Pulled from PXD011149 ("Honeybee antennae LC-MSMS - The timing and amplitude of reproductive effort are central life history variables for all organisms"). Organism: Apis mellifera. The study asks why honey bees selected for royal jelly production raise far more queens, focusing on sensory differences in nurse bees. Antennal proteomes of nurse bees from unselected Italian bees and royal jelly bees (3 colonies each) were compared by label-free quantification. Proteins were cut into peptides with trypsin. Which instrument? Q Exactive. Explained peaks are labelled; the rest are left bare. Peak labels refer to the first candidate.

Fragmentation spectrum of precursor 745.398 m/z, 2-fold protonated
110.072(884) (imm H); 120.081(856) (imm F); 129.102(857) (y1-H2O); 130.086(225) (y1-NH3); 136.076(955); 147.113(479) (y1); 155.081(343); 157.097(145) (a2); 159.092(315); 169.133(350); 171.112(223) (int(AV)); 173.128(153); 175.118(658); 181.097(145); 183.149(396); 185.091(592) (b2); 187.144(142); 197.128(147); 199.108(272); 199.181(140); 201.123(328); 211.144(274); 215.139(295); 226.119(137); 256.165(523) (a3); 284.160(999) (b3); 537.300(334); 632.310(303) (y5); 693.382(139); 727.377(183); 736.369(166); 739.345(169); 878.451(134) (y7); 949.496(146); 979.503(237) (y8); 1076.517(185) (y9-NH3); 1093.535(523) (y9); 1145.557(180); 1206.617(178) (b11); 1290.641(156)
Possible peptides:
1) (ac)-AAVLNTFVNSFHK: 90%
Modified residues: acetylation on the N-terminus; Molecular formula: C69H104N18O19; Backbone bonds with an ion: 8 of 12; From protein: Probable Bax inhibitor 1 (552282, A0A7M7R8E1); Position in protein: 2-14; Taxon: Apis mellifera; Observed mass: 1488.781 Da; Order taken from the database: A1-A2, F7-V8, N9-F11